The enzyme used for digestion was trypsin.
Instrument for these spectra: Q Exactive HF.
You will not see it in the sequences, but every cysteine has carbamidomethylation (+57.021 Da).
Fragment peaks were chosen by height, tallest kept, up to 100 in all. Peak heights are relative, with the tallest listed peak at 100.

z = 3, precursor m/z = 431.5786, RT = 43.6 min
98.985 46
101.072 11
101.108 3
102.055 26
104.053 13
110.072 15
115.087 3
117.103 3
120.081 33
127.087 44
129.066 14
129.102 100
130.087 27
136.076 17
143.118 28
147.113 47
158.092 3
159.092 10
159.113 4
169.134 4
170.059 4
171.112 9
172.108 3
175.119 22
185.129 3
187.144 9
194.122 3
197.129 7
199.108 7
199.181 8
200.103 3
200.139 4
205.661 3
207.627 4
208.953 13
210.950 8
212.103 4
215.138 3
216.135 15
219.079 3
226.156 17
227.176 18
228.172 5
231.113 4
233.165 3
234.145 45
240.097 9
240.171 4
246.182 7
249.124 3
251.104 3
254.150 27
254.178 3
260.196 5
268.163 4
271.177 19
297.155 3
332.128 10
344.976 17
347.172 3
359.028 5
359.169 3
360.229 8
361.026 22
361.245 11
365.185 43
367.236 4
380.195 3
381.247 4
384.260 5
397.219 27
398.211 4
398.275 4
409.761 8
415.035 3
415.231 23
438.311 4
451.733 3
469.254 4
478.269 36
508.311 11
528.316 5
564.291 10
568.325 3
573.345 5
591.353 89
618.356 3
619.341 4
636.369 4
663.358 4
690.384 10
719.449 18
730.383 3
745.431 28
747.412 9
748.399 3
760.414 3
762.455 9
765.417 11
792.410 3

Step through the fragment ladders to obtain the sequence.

The 3+ precursor ion, m/z 431.5786, has neutral mass 1291.714 Da.

y ladder from the C-terminus, baseline water + proton = 19.018:
y1 147.113: +128.095 = K
y2 260.196: +113.083 = L/I
y3 361.245: +101.049 = T
y4 508.311: +147.066 = F
y5 636.369: +128.058 = Q
y6 765.417: +129.048 = E
Gap between the last y ion and the whole peptide (MH+): 527.30 = a gap, not read here

The b ladder begins at 1.007 (a proton) and is read from the N-terminus:
b2 200.139: +199.132 = a gap that may be A + K (this step gives no order)
b4 415.231: +215.092 = a gap that may be N + T, or Q + S (this step gives no order)
b5 528.316: +113.085 = L/I

These steps get as far as {199.132}{215.092}LEQFTLK, leaving the gaps open. Mass does not tell L from I, so L stands for either.

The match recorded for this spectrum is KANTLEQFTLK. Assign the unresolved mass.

- KA: calculated 199.132, observed 199.132
- NT: calculated 215.091, observed 215.092
Whole peptide: calculated 1291.714 Da, measured 1291.714.

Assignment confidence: 99%
Fragment matches: immonium Q at 101.07 | a1 at 101.11 | immonium E at 102.06 | immonium F at 120.08 | y1-H2O at 129.10 | y1-NH3 at 130.09 | y1 at 147.11 | b2 at 200.14 | y2 at 260.20 | b3-NH3 at 297.16 | y3 at 361.25 | b4-H2O at 397.22 | b4-NH3 at 398.21 | b4 at 415.23 | y4 at 508.31 | b5 at 528.32 | y5-H2O at 618.36 | y5-NH3 at 619.34 | y5 at 636.37 | y6-H2O at 747.41 | y6-NH3 at 748.40 | y6 at 765.42